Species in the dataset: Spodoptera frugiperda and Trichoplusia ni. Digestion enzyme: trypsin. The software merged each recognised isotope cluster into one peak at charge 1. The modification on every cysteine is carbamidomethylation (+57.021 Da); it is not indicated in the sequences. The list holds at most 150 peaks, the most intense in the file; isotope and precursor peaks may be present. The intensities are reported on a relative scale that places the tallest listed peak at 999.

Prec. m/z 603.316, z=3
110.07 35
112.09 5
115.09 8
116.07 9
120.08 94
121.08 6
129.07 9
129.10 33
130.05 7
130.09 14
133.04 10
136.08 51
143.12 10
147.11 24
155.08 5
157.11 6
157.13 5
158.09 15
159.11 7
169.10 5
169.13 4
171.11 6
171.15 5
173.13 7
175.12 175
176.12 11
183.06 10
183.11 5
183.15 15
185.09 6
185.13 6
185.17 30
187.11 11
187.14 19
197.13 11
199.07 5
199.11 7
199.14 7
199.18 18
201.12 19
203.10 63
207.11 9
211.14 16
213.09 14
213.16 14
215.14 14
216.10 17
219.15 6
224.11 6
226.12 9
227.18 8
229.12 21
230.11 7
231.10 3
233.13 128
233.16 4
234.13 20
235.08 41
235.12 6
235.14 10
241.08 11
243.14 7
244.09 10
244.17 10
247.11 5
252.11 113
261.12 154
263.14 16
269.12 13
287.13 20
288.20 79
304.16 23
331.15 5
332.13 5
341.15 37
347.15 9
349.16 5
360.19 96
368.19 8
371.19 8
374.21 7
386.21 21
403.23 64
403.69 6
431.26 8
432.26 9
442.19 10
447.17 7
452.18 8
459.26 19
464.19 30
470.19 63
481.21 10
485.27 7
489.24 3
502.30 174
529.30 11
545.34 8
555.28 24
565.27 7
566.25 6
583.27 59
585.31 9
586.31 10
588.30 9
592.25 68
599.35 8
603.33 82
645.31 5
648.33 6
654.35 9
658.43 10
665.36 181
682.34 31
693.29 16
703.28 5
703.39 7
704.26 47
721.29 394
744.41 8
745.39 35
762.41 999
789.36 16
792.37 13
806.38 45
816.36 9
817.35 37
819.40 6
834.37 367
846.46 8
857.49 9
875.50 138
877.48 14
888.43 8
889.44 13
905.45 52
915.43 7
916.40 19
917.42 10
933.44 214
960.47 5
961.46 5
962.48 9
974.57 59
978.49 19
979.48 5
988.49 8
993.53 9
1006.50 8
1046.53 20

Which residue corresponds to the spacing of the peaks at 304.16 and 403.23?
With a residue mass of 99.07, valine (V) matches the gap of 99.07.

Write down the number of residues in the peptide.
15 amino acid residues.

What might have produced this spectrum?
NHPDQELVLPYVVER (confidence 0.99)

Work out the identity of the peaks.
110.07  imm(H)
112.09  imm(R-NH3)
136.08  imm(Y)
157.11  y1-H2O
158.09  y1-NH3
171.15  int. VV-CO
175.12  y1
176.12  y1 isotope
183.15  int. LP-CO
185.09  int. PD-CO
185.17  int. LV-CO
199.14  int. VV
201.12  int. VE-CO
211.14  int. LP
213.09  int. PD
213.16  int. LV
215.14  int. EL-CO
216.10  int. DQ-CO
224.11  a2
229.12  int. VE
233.13  int. PY-CO
234.13  int. PY-CO isotope
235.08  b2-NH3
235.12  int. HP
235.14  int. YV-CO
243.14  int. EL
244.09  int. DQ
252.11  b2
261.12  int. PY
263.14  int. YV
287.13  y2-NH3
304.16  y2
332.13  b3-NH3
341.15  int. PDQ
349.16  b3
360.19  int. PYV
371.19  int. QEL
374.21  int. LPY
386.21  y3-NH3
403.23  y3
447.17  b4-NH3
459.26  int. PYVV
464.19  b4
470.19  int. PDQE
485.27  y4-NH3
502.30  y4
583.27  int. PDQEL
588.30  int. PYVVE
592.25  b5
645.31  b11-NH3(2+)
648.33  y5-NH3
665.36  y5
682.34  int. PDQELV
693.29  a6
703.28  b6-H2O
704.26  b6-NH3
721.29  b6
744.41  y6-H2O
745.39  y6-NH3
762.41  y6
806.38  a7
816.36  b7-H2O
817.35  b7-NH3
834.37  b7
857.49  y7-H2O
875.50  y7
905.45  a8
915.43  b8-H2O
933.44  b8
974.57  y8
1046.53  b9